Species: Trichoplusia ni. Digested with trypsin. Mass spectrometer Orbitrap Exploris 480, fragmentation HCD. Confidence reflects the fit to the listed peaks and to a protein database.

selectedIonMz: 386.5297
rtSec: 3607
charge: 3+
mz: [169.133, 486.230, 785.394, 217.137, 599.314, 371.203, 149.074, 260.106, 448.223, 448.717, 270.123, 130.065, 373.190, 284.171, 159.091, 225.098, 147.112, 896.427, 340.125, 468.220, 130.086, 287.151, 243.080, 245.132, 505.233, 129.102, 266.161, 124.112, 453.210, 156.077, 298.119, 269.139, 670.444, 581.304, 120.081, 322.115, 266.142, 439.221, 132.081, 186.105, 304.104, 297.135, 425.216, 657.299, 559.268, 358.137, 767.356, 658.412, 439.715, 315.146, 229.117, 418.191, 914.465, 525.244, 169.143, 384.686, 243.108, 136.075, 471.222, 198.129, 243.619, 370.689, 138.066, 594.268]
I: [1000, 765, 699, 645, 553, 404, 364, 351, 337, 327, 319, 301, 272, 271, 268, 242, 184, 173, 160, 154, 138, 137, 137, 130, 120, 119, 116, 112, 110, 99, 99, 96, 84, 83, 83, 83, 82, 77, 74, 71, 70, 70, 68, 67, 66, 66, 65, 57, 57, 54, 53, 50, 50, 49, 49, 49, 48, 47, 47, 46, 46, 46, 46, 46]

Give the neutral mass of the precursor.
Result 1156.567 Da; calc: (m/z − 1.00728) × 3.

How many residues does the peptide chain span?
It contains 9 residues.

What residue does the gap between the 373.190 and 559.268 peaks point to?
The spacing comes out at 186.078. That corresponds to tryptophan (W), residue mass 186.079.

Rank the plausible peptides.
LMQWLDSHK, probability 0.99

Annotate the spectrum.
129.102 (y1-H2O+), 130.086 (y1-NH3+), 147.112 (y1+), 159.091 (immonium W), 186.105 (y3++), 217.137 (a2+), 225.098 (SH internal), 229.117 (LD internal), 243.619 (y4++), 245.132 (b2+), 260.106 (MQ internal), 266.161 (y2-H2O+), 284.171 (y2+), 287.151 (QW-CO internal), 315.146 (QW internal), 322.115 (DSH-H2O internal), 340.125 (DSH internal), 371.203 (y3+), 373.190 (b3+), 384.686 (y6-NH3++), 448.223 (y7-H2O++), 448.717 (y7-NH3++), 453.210 (LDSH internal), 468.220 (y4-H2O+), 486.230 (y4+), 559.268 (b4+), 581.304 (y5-H2O+), 599.314 (y5+), 785.394 (y6+), 896.427 (y7-NH3+)

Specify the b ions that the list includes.
b2, b3 and b4.

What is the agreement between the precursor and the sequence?
Error -2.3 ppm vs. calculated m/z 386.5306.